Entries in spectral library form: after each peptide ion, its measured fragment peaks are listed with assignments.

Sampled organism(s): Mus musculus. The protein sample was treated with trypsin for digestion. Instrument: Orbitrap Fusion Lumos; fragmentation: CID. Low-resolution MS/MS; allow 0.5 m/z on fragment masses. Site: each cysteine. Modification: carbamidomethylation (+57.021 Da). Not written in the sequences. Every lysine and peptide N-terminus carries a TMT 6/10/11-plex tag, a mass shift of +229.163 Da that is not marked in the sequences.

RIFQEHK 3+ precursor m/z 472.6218
230.10 [25]
248.12 [11]
257.14 [17] [y2++]
312.59 [7]
323.46 [5]
344.13 [7]
345.16 [6]
373.87 [13]
376.26 [50] [y1]
377.33 [9] [y1 M+1]
380.14 [6]
386.19 [5] [b1]
387.54 [11]
388.17 [7]
427.81 [6]
429.27 [28]
430.18 [14]
436.23 [7]
437.26 [6]
438.31 [26]
440.47 [9]
443.31 [7] [b5-H2O++]
444.18 [5]
446.50 [8]
450.38 [15]
451.54 [11]
452.48 [80] [b5++]
454.46 [17]
455.29 [17]
456.43 [6]
457.55 [15]
458.69 [23]
461.14 [58]
462.98 [6]
463.73 [57]
466.88 [100] [precursor-H2O+++]
482.20 [5]
506.82 [12]
511.00 [7]
512.08 [11]
513.28 [43] [y2]
514.30 [8] [y2 M+1]
520.92 [31] [b6++]
521.71 [5]
529.90 [27]
532.68 [11]
544.45 [5]
547.58 [23]
566.48 [7]
575.36 [11]
577.40 [21]
578.44 [17]
593.88 [12]
620.92 [13]
621.53 [7]
622.39 [17]
629.57 [96]
630.45 [71]
631.43 [59]
642.34 [7] [y3]
643.42 [10]
757.33 [7]
886.43 [9]
903.51 [8] [b5]
Posterior probability: 0.95

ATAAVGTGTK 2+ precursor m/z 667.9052
230.12 [30]
273.18 [9] [a1]
301.18 [19] [b1]
376.24 [41] [y1]
388.26 [12]
402.20 [15] [b2]
416.19 [40]
417.20 [13]
443.26 [12]
473.27 [27] [b3]
475.32 [8]
477.20 [14] [y2]
514.40 [11]
534.34 [24] [y3]
544.32 [63] [b4]
545.25 [12] [b4 M+1]
585.38 [14]
586.67 [100]
604.20 [12]
615.35 [8] [a5]
627.03 [57]
633.41 [43]
634.48 [43]
635.42 [24]
636.21 [11]
636.93 [18]
643.30 [61] [b5]
644.29 [20] [b5 M+1]
645.29 [11]
645.96 [55]
649.88 [25]
652.79 [19]
653.41 [9]
656.78 [21]
658.97 [76] [precursor-H2O++]
689.42 [9]
692.38 [76] [y5]
693.43 [15] [y5 M+1]
700.37 [15] [b6]
701.34 [38]
702.29 [34]
750.48 [11]
773.44 [12] [y6-H2O or a7]
783.01 [11]
791.46 [43] [y6]
801.40 [20] [b7]
821.47 [12]
830.42 [11] [a8]
860.41 [9]
862.48 [33] [y7]
892.52 [11]
918.48 [16]
919.51 [46]
933.55 [23] [y8]
959.47 [26] [b9]
977.48 [13]
1034.60 [47] [y9]
1035.60 [11] [y9 M+1]
1105.61 [29]
1176.64 [60]
1177.59 [66]
1178.62 [34]
1179.58 [43]
1180.63 [42]
Posterior probability: 0.99